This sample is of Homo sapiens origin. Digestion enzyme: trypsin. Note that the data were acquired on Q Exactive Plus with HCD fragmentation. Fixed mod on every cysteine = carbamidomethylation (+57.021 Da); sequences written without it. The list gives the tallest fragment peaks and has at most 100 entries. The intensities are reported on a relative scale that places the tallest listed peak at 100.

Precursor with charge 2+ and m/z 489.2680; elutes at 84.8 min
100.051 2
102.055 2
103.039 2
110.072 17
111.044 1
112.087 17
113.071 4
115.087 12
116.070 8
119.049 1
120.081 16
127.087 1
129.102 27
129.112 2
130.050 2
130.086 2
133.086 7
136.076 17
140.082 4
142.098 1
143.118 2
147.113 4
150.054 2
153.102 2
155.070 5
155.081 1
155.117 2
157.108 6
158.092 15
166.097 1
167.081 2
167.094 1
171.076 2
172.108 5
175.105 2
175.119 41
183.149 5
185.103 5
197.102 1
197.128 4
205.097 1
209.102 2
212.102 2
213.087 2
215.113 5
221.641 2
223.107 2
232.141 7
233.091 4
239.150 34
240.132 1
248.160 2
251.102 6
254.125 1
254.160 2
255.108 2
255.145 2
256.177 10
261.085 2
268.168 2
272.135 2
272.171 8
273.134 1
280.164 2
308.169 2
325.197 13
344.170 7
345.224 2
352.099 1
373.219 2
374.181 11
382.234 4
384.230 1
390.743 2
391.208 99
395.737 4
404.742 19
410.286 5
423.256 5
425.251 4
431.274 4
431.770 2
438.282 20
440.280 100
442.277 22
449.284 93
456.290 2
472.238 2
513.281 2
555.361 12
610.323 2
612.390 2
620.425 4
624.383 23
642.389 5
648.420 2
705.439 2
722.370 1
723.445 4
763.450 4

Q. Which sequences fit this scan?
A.
#1 VRS[+79.9663]LPLGR - 99%

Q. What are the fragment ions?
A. 112.09 -> imm(R-NH3), 129.11 -> imm(R), 157.11 -> y1-H2O, 158.09 -> y1-NH3, 175.12 -> y1, 215.11 -> y2-NH3, 221.64 -> y4^2, 232.14 -> y2, 239.15 -> b2-NH3, 256.18 -> b2, 268.17 -> b5-H3PO4^2, 325.20 -> b3-H3PO4, 345.22 -> y3, 390.74 -> y7-H3PO4^2, 425.25 -> y4-NH3, 438.28 -> b4-H3PO4, 440.28 -> prec-H3PO4^2, 442.28 -> y4, 555.36 -> y5, 624.38 -> y6-H3PO4, 648.42 -> b6-H3PO4, 705.44 -> b7-H3PO4

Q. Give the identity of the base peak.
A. m/z 440.280 is assigned as prec-H3PO4^2, that is, the whole peptide after loss of phosphoric acid.